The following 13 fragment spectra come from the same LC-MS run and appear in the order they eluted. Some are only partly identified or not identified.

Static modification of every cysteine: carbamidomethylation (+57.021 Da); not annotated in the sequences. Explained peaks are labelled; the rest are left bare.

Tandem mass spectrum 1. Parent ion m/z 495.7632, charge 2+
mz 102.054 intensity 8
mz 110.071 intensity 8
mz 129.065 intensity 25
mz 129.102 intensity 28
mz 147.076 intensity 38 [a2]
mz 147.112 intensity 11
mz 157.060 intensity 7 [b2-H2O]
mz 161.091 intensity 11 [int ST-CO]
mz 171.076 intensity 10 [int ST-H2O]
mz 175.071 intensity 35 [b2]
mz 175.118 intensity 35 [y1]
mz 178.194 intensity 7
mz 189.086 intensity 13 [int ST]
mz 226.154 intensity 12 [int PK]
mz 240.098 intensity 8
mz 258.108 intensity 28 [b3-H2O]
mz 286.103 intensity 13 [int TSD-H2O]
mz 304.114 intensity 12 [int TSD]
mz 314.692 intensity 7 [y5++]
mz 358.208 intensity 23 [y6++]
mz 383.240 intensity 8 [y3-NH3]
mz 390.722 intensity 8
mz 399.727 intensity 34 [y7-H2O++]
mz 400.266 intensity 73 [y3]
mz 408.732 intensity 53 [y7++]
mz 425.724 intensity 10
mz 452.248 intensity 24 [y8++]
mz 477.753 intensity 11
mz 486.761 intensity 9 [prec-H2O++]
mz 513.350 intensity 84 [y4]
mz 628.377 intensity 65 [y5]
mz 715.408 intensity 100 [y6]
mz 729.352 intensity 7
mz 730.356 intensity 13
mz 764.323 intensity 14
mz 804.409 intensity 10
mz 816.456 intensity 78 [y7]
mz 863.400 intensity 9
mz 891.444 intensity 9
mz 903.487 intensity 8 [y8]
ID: SSTSDLPKR, 99%
Chemical formula: C40H71N13O16
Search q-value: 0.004
From protein: Hydroxymethylglutaryl-CoA synthase, mitochondrial (HMGCS2, P54868)
Protein positions: 440-448
Neutral mass: 989.512 Da

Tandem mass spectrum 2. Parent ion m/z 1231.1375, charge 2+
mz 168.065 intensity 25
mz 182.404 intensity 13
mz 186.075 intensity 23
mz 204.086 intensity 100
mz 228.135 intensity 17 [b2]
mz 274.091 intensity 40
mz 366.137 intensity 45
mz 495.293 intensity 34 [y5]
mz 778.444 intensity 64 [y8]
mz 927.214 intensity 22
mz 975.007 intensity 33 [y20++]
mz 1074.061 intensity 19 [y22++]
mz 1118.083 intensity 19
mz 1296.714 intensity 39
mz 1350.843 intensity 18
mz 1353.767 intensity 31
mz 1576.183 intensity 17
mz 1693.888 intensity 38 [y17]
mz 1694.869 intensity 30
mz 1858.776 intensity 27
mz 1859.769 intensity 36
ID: NLSPTPASPN[Deamidated]QGPPPQVPVSPGPPK, 70% / NLSPTPASPNQ[Deamidated]GPPPQVPVSPGPPK, 15%
The fragments leave the site open.
From protein: Endoplasmic reticulum junction formation protein lunapark (LNPK, Q9C0E8)
Protein positions: 175-199
Neutral mass: 2460.260 Da

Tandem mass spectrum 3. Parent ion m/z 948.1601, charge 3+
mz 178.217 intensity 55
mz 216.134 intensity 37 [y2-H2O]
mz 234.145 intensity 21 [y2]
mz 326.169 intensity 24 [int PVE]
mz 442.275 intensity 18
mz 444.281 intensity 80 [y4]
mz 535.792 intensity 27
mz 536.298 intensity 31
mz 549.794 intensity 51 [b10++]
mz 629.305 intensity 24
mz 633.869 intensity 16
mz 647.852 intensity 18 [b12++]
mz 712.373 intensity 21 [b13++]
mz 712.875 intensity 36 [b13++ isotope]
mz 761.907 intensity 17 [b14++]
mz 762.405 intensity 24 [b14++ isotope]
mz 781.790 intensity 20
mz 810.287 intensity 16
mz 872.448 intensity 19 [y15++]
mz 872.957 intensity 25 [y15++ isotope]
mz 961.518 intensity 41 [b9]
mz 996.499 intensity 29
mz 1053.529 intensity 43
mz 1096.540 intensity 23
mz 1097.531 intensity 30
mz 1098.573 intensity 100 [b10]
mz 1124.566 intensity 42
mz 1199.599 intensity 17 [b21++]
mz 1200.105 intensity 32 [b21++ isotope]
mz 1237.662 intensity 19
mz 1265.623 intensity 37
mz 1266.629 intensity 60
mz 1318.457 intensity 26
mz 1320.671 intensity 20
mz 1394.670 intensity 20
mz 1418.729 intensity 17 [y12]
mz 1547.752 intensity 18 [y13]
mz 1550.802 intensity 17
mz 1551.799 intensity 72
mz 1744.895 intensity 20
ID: LLGHREPSAHPVEVFSFDLHEPLSK selected as M+1, 90%
Chemical formula: C130H197N35O37
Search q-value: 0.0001
From protein: Endosomal/lysosomal proton channel TMEM175 (TMEM175, Q9BSA9)
Protein positions: 234-258
Neutral mass: 2841.458 Da (M+1 peak)

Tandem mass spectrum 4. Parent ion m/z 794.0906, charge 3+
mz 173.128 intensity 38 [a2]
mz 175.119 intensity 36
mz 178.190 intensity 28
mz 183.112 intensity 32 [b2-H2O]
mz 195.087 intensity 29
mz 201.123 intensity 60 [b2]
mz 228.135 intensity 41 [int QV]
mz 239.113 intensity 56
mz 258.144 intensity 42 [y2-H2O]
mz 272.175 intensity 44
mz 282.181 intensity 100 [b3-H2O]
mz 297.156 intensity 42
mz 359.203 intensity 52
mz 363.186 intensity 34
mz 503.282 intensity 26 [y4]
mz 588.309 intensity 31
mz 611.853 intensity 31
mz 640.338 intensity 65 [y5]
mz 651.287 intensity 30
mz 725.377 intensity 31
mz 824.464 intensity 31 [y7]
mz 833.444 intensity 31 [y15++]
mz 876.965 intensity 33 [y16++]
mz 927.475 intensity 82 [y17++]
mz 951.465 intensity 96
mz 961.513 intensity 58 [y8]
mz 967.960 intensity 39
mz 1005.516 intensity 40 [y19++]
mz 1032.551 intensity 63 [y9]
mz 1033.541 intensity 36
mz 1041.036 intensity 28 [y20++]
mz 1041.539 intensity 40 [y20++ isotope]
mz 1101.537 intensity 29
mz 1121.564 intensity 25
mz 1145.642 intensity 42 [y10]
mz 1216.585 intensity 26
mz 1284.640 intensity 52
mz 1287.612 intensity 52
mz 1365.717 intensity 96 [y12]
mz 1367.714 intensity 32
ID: ISVAGVTSSNVGYLAHAIHQVT[Formyl]K, 90%
Chemical formula: C105H170N30O33
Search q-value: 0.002
From protein: Aspartate aminotransferase, mitochondrial (GOT2, P00505)
Protein positions: 408-430
Neutral mass: 2379.250 Da

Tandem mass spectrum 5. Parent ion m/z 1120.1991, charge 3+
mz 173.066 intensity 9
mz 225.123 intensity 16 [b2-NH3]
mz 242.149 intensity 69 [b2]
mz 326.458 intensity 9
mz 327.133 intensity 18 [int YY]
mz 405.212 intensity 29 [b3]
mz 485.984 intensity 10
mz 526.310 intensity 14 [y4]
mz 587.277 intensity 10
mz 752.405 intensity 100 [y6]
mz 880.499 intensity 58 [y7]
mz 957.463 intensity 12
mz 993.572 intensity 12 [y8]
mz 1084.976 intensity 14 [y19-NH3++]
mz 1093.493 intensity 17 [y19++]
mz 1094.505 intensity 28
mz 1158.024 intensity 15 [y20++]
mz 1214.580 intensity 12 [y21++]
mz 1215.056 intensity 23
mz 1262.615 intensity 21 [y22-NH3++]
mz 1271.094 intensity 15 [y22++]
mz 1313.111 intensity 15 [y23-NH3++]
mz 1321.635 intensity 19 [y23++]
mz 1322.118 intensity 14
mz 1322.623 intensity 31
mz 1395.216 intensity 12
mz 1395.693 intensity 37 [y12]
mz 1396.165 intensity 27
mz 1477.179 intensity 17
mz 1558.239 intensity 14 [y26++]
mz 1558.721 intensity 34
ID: LQYYFTLLENCGCADLGNCAIKPETHIR selected as M+2, 90%
Chemical formula: C146H226N40O45S3
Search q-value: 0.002
From protein: NBAS subunit of NRZ tethering complex (NBAS, A2RRP1)
Protein positions: 1759-1786
Neutral mass: 3357.575 Da (M+2 peak)

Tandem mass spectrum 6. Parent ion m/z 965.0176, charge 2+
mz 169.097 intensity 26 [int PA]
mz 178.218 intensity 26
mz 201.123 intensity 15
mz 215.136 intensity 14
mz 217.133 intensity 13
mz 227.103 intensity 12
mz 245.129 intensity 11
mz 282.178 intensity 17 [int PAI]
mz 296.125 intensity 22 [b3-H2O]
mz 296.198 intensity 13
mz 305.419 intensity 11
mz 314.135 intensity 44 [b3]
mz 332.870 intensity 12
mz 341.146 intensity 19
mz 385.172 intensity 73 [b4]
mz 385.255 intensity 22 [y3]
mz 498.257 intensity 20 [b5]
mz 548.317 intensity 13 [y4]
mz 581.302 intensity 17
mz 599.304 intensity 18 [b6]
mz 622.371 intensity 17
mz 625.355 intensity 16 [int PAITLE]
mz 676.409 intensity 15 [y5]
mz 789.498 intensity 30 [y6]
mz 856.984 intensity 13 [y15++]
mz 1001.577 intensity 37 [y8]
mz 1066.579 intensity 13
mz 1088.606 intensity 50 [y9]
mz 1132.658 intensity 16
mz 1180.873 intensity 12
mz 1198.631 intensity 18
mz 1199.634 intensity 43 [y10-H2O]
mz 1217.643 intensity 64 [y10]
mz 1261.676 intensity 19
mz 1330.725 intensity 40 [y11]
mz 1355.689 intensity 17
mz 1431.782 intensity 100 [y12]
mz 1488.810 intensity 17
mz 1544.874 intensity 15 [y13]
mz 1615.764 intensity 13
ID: [Formyl]-STPAITLESPDIKYPLR, 65% / S[Formyl]TPAITLESPDIKYPLR, 20% / ST[Formyl]PAITLESPDIKYPLR, 10%
The fragments leave the site open.
From protein: NADH-cytochrome b5 reductase 3 (CYB5R3, P00387)
Protein positions: 30-46
Neutral mass: 1928.021 Da

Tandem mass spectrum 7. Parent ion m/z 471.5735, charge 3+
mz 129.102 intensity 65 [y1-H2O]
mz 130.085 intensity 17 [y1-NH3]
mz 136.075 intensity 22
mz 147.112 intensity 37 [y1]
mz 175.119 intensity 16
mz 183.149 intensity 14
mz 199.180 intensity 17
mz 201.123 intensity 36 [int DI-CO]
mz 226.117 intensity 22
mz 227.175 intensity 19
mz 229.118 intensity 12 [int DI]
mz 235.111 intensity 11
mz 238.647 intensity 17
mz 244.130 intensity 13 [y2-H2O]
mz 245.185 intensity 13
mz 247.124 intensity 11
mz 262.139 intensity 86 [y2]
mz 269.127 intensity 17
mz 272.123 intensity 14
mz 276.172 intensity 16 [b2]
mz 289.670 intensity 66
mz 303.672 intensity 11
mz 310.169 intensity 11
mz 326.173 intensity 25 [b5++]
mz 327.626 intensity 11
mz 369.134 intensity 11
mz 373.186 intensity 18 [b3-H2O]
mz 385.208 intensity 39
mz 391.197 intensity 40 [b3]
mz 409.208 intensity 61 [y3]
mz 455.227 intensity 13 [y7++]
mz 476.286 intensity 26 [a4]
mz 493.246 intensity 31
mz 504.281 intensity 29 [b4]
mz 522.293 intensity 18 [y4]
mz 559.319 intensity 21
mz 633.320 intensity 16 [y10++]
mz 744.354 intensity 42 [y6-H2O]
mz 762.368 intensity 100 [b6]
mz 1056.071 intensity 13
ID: FKDIFQ[Ammonia-loss]EIFDK, 75% / anything else, 25%
Neutral mass: 1411.699 Da

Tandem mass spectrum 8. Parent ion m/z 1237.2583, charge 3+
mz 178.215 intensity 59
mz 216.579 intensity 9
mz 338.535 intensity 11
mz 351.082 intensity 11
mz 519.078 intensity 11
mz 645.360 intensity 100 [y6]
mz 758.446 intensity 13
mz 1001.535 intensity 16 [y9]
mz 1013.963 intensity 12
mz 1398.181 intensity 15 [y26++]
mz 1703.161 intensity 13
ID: MELSQPEVSEDFEEDGLGVLPAFTSNLERGGVEK selected as M+1, 60% / anything else, 40%
Neutral mass: 3708.753 Da (M+1 peak)

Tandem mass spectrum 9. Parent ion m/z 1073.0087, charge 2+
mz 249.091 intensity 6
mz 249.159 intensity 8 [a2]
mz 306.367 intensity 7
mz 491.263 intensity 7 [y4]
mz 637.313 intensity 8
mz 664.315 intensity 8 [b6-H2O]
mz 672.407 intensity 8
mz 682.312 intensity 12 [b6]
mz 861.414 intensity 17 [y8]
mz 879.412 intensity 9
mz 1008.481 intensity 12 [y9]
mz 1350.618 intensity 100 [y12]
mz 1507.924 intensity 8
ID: IYFGSNIPNMFVD[Dehydrated]SSCALK, 25% / IYFGSNIPNMFVDS[Dehydrated]SCALK, 5% / IYFGSNIPNMFVDSS[Dehydrated]CALK, 5% / anything else, 65%
The fragments leave the site open.
Neutral mass: 2144.003 Da

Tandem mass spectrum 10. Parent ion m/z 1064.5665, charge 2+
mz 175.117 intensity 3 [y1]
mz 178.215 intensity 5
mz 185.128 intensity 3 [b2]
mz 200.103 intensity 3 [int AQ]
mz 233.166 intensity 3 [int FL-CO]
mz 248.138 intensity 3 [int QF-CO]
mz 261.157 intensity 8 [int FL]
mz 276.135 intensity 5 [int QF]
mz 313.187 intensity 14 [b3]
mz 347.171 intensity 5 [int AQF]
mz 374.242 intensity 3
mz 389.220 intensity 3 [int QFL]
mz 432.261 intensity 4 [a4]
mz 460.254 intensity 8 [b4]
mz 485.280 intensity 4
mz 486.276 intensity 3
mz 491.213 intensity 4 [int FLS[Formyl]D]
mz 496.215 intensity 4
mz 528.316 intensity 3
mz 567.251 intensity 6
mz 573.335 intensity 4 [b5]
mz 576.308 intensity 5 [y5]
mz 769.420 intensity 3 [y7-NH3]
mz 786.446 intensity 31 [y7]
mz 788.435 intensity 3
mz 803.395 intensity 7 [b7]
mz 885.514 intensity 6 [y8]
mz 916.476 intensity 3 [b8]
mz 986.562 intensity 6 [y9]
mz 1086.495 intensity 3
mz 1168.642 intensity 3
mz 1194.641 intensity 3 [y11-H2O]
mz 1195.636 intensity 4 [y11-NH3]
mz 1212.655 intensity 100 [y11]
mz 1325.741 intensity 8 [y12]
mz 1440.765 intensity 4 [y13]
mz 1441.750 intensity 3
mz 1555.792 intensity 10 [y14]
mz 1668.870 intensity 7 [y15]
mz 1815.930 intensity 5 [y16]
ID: IAQFLS[Formyl]DIPETVPLSTVNR, 90%
Chemical formula: C95H154N24O31
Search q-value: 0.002
From protein: 3-ketoacyl-CoA thiolase, peroxisomal (ACAA1, P09110)
Protein positions: 103-121
Neutral mass: 2127.118 Da

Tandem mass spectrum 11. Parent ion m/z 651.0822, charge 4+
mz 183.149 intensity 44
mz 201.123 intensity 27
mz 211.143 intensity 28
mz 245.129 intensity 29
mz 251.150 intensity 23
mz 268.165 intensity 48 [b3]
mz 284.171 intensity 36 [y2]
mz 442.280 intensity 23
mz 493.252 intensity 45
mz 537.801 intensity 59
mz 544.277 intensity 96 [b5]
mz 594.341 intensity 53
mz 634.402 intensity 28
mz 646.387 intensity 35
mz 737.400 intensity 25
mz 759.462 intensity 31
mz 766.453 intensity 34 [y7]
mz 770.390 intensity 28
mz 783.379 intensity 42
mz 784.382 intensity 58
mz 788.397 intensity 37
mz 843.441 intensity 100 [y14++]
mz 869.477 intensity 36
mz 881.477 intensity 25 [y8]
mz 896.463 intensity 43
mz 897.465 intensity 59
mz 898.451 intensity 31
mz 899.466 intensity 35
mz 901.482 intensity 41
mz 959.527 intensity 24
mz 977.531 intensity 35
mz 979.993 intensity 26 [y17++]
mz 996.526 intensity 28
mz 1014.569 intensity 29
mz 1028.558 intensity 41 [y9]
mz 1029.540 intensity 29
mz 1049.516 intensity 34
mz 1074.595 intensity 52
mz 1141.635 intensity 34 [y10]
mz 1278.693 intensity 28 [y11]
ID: PGLFEVGSEPFYHLFDGQALLHK, 90%
Chemical formula: C124H177N29O33
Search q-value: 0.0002
From protein: Retinoid isomerohydrolase (RPE65, Q16518)
Protein positions: 47-69
Neutral mass: 2600.300 Da

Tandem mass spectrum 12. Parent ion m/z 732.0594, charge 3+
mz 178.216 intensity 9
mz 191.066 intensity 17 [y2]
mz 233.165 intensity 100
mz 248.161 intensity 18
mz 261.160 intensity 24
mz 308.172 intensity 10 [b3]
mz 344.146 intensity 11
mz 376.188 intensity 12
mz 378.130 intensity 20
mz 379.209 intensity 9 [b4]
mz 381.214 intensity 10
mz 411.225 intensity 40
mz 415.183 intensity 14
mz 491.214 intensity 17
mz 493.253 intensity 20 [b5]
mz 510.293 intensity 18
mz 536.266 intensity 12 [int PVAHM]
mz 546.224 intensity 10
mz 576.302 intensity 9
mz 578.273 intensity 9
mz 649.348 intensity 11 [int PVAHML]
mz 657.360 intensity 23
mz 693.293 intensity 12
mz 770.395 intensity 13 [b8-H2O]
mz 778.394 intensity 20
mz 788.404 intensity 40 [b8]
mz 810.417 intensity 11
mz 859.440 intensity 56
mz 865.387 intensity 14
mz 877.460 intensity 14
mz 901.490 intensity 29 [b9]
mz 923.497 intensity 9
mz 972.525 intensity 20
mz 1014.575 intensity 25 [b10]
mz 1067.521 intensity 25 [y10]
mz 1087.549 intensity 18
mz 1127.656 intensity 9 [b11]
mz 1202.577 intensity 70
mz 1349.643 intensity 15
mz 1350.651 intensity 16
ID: AVHANPPTLLLPVAHMLEVGD, 90%
Chemical formula: C99H160N26O28S
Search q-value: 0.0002
From protein: Mannosyl-oligosaccharide glucosidase (MOGS, Q13724)
Protein positions: 507-527
Neutral mass: 2193.156 Da

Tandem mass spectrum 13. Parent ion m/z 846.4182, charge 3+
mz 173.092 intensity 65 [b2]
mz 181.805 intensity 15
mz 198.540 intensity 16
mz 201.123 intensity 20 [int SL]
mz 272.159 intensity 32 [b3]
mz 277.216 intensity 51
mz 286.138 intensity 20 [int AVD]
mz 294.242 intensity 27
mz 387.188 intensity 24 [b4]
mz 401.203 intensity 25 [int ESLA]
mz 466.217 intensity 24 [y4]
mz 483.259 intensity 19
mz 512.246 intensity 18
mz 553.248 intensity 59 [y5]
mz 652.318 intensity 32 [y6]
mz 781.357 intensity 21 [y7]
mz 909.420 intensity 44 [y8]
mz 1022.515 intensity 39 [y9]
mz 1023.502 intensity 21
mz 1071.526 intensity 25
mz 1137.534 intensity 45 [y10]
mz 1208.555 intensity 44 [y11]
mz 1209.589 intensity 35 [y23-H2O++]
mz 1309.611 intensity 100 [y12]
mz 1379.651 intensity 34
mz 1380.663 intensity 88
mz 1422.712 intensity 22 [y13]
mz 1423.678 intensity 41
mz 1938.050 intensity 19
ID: TAVDLESLASQLTADLQEVSGD[Dehydrated]HR, 80% / anything else, 20%
Neutral mass: 2536.233 Da

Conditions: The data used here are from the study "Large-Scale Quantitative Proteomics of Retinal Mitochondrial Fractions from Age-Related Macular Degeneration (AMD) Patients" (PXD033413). organism=Homo sapiens. Peptides were produced with trypsin as the protease. Run on Orbitrap Fusion Lumos.